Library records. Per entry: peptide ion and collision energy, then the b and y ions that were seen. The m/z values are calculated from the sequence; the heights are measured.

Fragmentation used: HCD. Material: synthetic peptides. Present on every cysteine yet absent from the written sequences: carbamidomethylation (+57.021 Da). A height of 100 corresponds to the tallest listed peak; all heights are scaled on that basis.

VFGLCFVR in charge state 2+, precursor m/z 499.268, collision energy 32
175.119 7 y1
247.144 12 b2
274.187 2 y2
291.147 2 y4 2+
304.166 9 b3
347.689 2 y5 2+
421.256 6 y3
449.734 7 y7 2+
581.286 24 y4
694.370 9 y5
751.392 100 y6
898.460 26 y7

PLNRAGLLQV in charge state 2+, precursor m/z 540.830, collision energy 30
118.086 8 y1
211.144 13 b2
246.145 26 y2
305.177 4 b6 2+
325.187 2 b3
359.229 5 y3
361.719 25 b7 2+
418.261 28 b8 2+
481.288 11 b4
482.290 54 b9 2+
552.325 5 b5
609.347 7 b6
722.431 64 b7
756.473 2 y7
835.515 100 b8
870.516 23 y8
963.573 13 b9
983.600 9 y9

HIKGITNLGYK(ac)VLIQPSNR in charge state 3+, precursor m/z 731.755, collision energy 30
175.119 12 y1
237.127 2 y4 2+
251.150 14 b2
376.194 3 y3
467.777 8 b9 2+
473.247 100 y4
548.827 2 y9 2+
549.351 3 b5
601.305 60 y5
634.362 38 b11 2+
650.398 2 b6
683.896 25 b12 2+
714.389 82 y6
740.438 13 b13 2+
764.441 8 b7
796.980 2 b14 2+
827.473 98 y7
877.525 11 b8
926.542 65 y8
934.547 12 b9
1096.647 23 y9
1097.610 29 b10
1259.711 6 y10
1267.716 6 b11
1316.732 7 y11
1366.784 6 b12

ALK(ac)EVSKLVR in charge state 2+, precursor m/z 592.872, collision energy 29
175.119 11 y1
185.128 11 b2
274.187 6 y2
355.234 30 b3
387.271 8 y3
484.277 13 b4
500.811 100 y8 2+
515.366 7 y4
557.353 32 y9 2+
602.398 30 y5
701.467 32 y6
798.472 1 b7
830.509 62 y7
911.556 3 b8
1000.615 37 y8
1010.624 6 b9

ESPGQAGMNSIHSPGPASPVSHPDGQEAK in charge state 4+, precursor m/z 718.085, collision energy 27
147.113 9 y1
217.082 14 b2
218.150 23 y2
441.209 9 y8 2+
525.258 14 y16 3+
554.269 5 y17 3+
582.786 14 y11 2+
599.955 9 y18 3+
626.302 14 y12 2+
637.650 5 y19 3+
704.675 9 y21 3+
709.329 36 b22 3+
710.347 18 y14 2+
738.857 9 y15 2+
744.352 36 y7
748.355 14 y22 3+
767.362 86 y23 3+
787.384 86 y16 2+
791.041 100 y24 3+
830.900 18 y17 2+
833.728 9 y25 3+
852.735 36 y26 3+
853.384 27 b18 2+
881.411 9 y8
885.086 41 y27 3+
899.429 27 y18 2+
968.443 9 y9
1164.564 9 y11